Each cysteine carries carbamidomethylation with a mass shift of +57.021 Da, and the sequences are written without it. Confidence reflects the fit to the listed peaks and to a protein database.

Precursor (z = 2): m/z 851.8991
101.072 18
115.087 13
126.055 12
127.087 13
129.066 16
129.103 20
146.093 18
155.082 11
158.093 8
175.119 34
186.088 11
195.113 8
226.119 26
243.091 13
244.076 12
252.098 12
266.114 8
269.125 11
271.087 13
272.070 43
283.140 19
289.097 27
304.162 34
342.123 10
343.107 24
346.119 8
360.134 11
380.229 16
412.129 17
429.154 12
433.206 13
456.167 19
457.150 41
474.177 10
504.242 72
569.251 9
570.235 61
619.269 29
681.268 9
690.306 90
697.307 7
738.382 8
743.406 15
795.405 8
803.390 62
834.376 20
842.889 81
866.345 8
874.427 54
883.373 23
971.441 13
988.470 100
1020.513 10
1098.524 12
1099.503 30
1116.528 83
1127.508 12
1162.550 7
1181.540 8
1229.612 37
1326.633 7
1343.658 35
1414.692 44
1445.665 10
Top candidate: QCANLQNAIADAEQ(+0.98)R [confident]
Modified residues: deamidation on Q14
Formula: C67H111N23O27S
Monoisotopic mass: 1701.7740 Da
Intensity explained: 76%
Bonds covered: 13 of 14
Taxon: Homo sapiens
Matched peaks:
a(1): 101.07
y(1)-NH3: 158.09
y(1): 175.12
internal AN: 186.09
b(2)-H2O: 271.09
b(2)-NH3: 272.07
b(2): 289.10
y(2): 304.16
b(3)-H2O: 342.12
b(3)-NH3: 343.11
internal CAN: 346.12
b(3): 360.13
y(3): 433.21
b(4)-H2O: 456.17
b(4)-NH3: 457.15
b(4): 474.18
y(4): 504.24
b(5)-H2O: 569.25
b(5)-NH3: 570.24
y(5): 619.27
y(6): 690.31
b(6)-H2O: 697.31
y(7): 803.39
precursor-H2O++: 842.89
y(8): 874.43
b(8)-NH3: 883.37
y(9)-NH3: 971.44
y(9): 988.47
y(10)-H2O: 1098.52
y(10)-NH3: 1099.50
y(10): 1116.53
b(11)-H2O: 1181.54
y(11): 1229.61
y(12)-NH3: 1326.63
y(12): 1343.66
y(13): 1414.69

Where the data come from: This one is from Homo sapiens. Sample conditions: material: stimulated saliva; extract: LysC and trypsin digest; method: nano-LC C18 reversed phase, Q Exactive HF, top12 DDA HCD. The proteins underwent trypsin digestion. Ion dissociation was performed by HCD.